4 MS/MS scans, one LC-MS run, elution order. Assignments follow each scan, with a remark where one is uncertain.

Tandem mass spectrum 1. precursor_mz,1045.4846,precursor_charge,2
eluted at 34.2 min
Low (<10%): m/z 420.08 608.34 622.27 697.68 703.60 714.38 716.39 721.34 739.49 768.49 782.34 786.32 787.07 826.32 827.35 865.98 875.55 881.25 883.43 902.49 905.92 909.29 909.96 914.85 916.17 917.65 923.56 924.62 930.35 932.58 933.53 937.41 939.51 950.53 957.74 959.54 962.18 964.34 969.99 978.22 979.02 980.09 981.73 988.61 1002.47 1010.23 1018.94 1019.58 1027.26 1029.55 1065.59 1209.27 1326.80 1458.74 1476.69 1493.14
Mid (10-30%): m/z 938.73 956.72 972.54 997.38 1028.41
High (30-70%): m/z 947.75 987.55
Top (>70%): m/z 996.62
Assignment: SSS(ph)PVTELTARS(ph)PVKQDK
Reliability: unlikely
Not ruled out: S(ph)SSPVTELTARS(ph)PVKQDK, unlikely; SSS(ph)PVTELT(ph)ARSPVKQDK, unlikely; S(ph)SSPVTELT(ph)ARSPVKQDK, unlikely
The fragments leave the site open.
Assignments, taking the likeliest candidate: b(17)-H3PO4^2 (923.56); b(17)^2 (972.54); precursor-H3PO4^2 (996.62); y(8)-H2O (1019.58)

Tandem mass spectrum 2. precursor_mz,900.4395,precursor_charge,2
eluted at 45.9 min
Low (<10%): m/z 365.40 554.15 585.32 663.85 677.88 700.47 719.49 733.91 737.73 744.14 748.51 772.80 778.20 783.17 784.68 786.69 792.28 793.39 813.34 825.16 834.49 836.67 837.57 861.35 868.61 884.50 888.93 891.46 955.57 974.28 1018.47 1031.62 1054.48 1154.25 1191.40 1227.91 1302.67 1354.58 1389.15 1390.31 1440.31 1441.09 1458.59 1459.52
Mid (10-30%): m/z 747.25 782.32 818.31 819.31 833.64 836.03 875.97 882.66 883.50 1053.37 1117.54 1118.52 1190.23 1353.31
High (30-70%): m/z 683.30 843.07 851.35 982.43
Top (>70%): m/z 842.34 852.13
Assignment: YGLIYHASLVGQSS(ph)PK
Reliability: probable
Not ruled out: YGLIYHASLVGQS(ph)SPK, unlikely
The fragments leave the site open.
Mods: phosphorylation on S14
Mass error: -0.6 ppm
Assignments, taking the likeliest candidate: y(6)-H3PO4 (585.32); y(6) (683.30); a(6) (719.49); y(13)^2 (733.91); b(6) (747.25); y(7) (782.32); y(7) isotope (783.17); b(7) (818.31); b(7) isotope (819.31); precursor-H3PO4^2 (851.35); precursor-H2O^2 (891.46); y(10)-H3PO4 (955.57); y(9) (982.43); b(9) (1018.47); y(10) (1053.37); y(10) isotope (1054.48); b(10) (1117.54); b(10) isotope (1118.52); y(11) (1190.23); y(11) isotope (1191.40); b(12) (1302.67); y(12) (1353.31); b(14)-H3PO4 (1458.59)

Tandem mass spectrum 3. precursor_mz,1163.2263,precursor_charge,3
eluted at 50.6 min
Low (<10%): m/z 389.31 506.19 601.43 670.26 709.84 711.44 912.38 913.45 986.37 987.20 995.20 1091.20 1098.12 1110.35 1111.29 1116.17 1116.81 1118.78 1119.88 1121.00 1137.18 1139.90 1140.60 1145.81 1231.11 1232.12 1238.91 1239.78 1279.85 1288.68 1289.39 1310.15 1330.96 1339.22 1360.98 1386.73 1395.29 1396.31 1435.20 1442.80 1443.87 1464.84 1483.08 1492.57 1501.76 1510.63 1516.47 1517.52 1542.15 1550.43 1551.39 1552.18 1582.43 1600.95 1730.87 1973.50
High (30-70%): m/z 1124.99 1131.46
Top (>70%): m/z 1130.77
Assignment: (ac)-SYGRPPPDVEGMTSLKVDNLTYRTS(ph)PDTLR
Reliability: probable
Not ruled out: (ac)-SYGRPPPDVEGMTSLKVDNLTYRT(ph)SPDTLR, unlikely
The fragments leave the site open.
Mods: acetylation on the N-terminus and phosphorylation on S25
Mass error: +2.3 ppm
Assignments, taking the likeliest candidate: y(6)-H3PO4 (670.26); y(12)-H3PO4^2 (709.84); b(8) (912.38); b(8) isotope (913.45); precursor-H3PO4^3 (1130.77); y(19)^2 (1145.81); y(22)-H3PO4^2 (1239.78); y(22)^2 (1288.68); y(10) (1289.39); b(24)^2 (1360.98); b(25)-H3PO4^2 (1395.29); b(26)^2 (1492.57); b(27)^2 (1550.43); b(28)^2 (1600.95)

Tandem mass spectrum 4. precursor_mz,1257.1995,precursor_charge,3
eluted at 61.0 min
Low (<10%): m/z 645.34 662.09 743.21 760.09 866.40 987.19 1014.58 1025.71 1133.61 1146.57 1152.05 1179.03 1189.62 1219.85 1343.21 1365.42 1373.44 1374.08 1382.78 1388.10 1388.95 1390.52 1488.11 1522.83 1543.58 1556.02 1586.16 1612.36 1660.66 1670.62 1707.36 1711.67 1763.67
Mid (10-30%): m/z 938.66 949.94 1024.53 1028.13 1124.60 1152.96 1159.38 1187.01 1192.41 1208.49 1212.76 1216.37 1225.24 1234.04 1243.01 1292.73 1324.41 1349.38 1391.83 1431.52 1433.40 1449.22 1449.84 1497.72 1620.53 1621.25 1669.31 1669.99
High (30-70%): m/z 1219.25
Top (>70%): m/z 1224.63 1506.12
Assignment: NHT(ph)PMVINSDT(ph)DEEEEEEEEEVSAALTLAHLK
Reliability: unlikely
Not ruled out: NHT(ph)PMVINS(ph)DTDEEEEEEEEEVSAALTLAHLK, unlikely; NHT(ph)PMVINSDTDEEEEEEEEEVS(ph)AALTLAHLK, unlikely
The fragments leave the site open.
Assignments, taking the likeliest candidate: b(6)-NH3 or b(12)^2 (743.21); b(6) (760.09); y(8) (866.40); y(17)^2 (949.94); y(10) (1024.53); y(10) isotope (1025.71); b(10) (1189.62); y(31)^3 (1219.25); precursor-H3PO4^3 (1224.63); b(22)-H3PO4^2 or b(21)^2 (1324.41); y(24)-H3PO4^2 (1343.21); b(22)^2 (1373.44); y(25)^2 (1449.22); b(25)^2 (1488.11); y(26)^2 (1506.12); b(27)-H2O^2 (1586.16); y(29)-H3PO4^2 or y(28)^2 (1620.53); y(29)^2 (1669.31)

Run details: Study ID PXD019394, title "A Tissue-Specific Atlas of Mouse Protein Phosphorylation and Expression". The biological source of the sample is Mus musculus. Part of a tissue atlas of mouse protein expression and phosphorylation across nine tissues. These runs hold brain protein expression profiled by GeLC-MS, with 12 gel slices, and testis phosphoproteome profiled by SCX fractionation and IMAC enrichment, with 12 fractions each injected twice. The sample: run type: fraction series; material: testis; extract: phosphopeptides, SCX-IMAC enrichment; fraction: 8. The protease here was trypsin. Measured on LTQ Orbitrap (CID). Fragment masses are of low resolution, good to about 0.5 m/z.